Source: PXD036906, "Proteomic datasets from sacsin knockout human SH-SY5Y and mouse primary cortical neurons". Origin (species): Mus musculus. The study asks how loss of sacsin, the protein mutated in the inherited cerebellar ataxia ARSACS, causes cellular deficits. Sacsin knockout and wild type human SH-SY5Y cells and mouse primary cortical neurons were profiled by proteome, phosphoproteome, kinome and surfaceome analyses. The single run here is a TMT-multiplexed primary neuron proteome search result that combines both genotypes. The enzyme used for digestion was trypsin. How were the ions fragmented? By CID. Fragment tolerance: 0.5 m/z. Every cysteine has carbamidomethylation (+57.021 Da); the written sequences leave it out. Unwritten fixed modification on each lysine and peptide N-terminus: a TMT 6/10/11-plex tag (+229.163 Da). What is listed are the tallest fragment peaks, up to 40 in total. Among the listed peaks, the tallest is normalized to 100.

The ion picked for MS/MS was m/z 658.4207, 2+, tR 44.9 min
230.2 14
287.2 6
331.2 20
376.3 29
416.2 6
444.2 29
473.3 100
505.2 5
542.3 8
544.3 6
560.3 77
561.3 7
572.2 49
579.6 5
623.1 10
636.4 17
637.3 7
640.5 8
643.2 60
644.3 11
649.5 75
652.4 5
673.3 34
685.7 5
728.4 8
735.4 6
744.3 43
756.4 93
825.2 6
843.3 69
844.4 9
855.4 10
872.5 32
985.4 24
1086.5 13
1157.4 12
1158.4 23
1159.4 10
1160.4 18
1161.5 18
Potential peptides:
  TLQAISPK - high
Modifications: only the fixed ones; Error: -0.6 ppm; Matched intensity: 81%; Bond coverage: 7 of 7; Species: Mus musculus; Observed mass: 1314.827 Da; Order not fixed by the main ion series: none
Peaks accounted for:
376.3	y1
473.3	y2
560.3	y3
673.3	y4
744.3	y5
872.5	y6
985.4	y7
331.2	b1
444.2	b2
572.2	b3
643.2	b4
756.4	b5
843.3	b6
542.3	y3-H2O
855.4	y6-NH3
825.2	b6-H2O
416.2	a2
544.3	a3
728.4	a5
649.5	precursor-H2O++
561.3	y3 isotope
644.3	b4 isotope
844.4	b6 isotope